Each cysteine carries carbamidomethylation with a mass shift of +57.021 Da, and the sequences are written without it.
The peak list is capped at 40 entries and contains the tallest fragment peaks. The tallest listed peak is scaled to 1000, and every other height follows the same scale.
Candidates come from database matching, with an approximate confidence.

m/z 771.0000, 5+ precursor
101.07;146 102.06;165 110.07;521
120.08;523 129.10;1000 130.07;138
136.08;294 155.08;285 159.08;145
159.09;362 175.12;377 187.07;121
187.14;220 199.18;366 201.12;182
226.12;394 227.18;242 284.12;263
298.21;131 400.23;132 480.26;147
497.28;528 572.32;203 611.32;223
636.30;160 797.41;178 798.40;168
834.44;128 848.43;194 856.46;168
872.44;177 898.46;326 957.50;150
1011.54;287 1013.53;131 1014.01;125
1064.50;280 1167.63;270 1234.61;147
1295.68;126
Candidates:
- IIKTDFGSPGEPQIIFCRSEAAHQGVITWNPPQR at M+1 | 90%
Chemical formula: C172H265N49O50S; Calculated monoisotopic mass: 3848.9421 Da; Protein: Receptor-type tyrosine-protein phosphatase C (PTPRC, P08575); Position in protein: 384-417; Species: Homo sapiens; Precursor neutral mass: 3849.964 Da (M+1 peak); Order not fixed by the main ion series: K3-P9, G10-H23, G25-V26, P32-Q33
Peak labels:
101.07;146[immonium Q] 102.06;165[immonium E] 110.07;521[immonium H]
120.08;523[immonium F] 129.10;1000[?] 130.07;138[?]
136.08;294[?] 155.08;285[int. PG] 159.08;145[int. GE-CO]
159.09;362[immonium W] 175.12;377[y1+] 187.07;121[int. GE]
187.14;220[?] 199.18;366[a2+] 201.12;182[?]
226.12;394[int. PQ] 227.18;242[b2+] 284.12;263[int. PGE]
298.21;131[?] 400.23;132[y3+] 480.26;147[b9++]
497.28;528[y4+] 572.32;203[?] 611.32;223[y5+]
636.30;160[?] 797.41;178[y6+] 798.40;168[?]
834.44;128[?] 848.43;194[?] 856.46;168[?]
872.44;177[?] 898.46;326[y7+] 957.50;150[?]
1011.54;287[y8+] 1013.53;131[?] 1014.01;125[?]
1064.50;280[?] 1167.63;270[y10+] 1234.61;147[?]
1295.68;126[y11+]

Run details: This sample is of Homo sapiens origin. Sample details: material: peripheral blood mononuclear cells; treatment: inflammatory stimulation; extract: cytoplasmic protein fraction; method: Q Exactive, shotgun LC-MS/MS. Digestion of the proteins employed trypsin. These are HCD spectra.